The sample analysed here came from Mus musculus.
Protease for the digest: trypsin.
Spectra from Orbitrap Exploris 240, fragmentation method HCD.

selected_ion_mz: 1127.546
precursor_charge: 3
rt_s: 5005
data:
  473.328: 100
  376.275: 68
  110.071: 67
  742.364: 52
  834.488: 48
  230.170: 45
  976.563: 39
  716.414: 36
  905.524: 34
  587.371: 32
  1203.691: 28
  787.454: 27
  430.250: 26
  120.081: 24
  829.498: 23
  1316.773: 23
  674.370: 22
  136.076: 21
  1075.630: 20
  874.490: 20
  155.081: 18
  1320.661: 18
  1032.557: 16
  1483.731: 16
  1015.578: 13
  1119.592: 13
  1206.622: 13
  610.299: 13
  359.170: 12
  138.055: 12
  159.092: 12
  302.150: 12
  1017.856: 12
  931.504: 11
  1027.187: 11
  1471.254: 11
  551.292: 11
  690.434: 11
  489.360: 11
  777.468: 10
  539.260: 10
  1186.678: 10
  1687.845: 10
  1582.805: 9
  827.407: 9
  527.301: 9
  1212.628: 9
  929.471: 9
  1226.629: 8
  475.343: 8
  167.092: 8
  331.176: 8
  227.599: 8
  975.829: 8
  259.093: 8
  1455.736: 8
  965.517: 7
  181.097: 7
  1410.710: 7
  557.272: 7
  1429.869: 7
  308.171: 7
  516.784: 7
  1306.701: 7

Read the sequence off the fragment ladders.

The precursor is at m/z 1127.546, its charge is 3+, and its neutral mass is 3379.616 Da.

y series, C-terminal end first, starting from the mass of water plus a proton (19.018):
y1 376.275: +357.257 = K(+229.16)
y2 473.328: +97.053 = P
y3 587.371: +114.043 = N
y4 716.414: +129.043 = E
y5 829.498: +113.084 = L/I
y6 1015.578: +186.080 = W
MH+ minus the last y ion: 2365.05 = a stretch that the mass alone does not identify

b series, read from the N-terminus, starting from a proton (1.007):
b2 430.250: +429.243 = a gap (could be A + E, after taking off the terminal +229.16, in either order)
b3 527.301: +97.051 = P
b4 674.370: +147.069 = F
b5 787.454: +113.084 = L/I
b6 874.490: +87.036 = S
b7 931.504: +57.014 = G
b8 1032.557: +101.053 = T
b9 1119.592: +87.035 = S
b10 1206.622: +87.030 = S
b11 1320.661: +114.039 = N
b12 1483.731: +163.070 = Y
b13 1582.805: +99.074 = V

The complement of y 1015.578 lies 783.25 from b 1582.805: a stretch that the mass alone does not identify

From these steps alone: [gap 429.243]PFLSGTSSNYV[gap 783.25]WLENPK(+229.16). Leu and Ile weigh the same, so both are written L.

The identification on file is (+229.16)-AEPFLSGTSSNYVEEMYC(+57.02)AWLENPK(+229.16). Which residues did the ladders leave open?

Gap 429.243 -> (+229.16)-AE (429.243)
Gap 783.25 -> EEMYC(+57.02)A (783.257)
Its calculated mass is 3379.615 Da, and the precursor gives 3379.616.

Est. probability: 0.99
Ion assignments: 120.081 F immonium, 136.076 Y immonium, 159.092 W immonium, 230.170 cleaved tag, 259.093 internal EE, 376.275 y1, 430.250 b2, 473.328 y2, 527.301 b3, 587.371 y3, 674.370 b4, 716.414 y4, 787.454 b5, 829.498 y5, 874.490 b6, 931.504 b7, 1015.578 y6, 1032.557 b8, 1119.592 b9, 1206.622 b10, 1320.661 b11, 1455.736 a12, 1483.731 b12, 1582.805 b13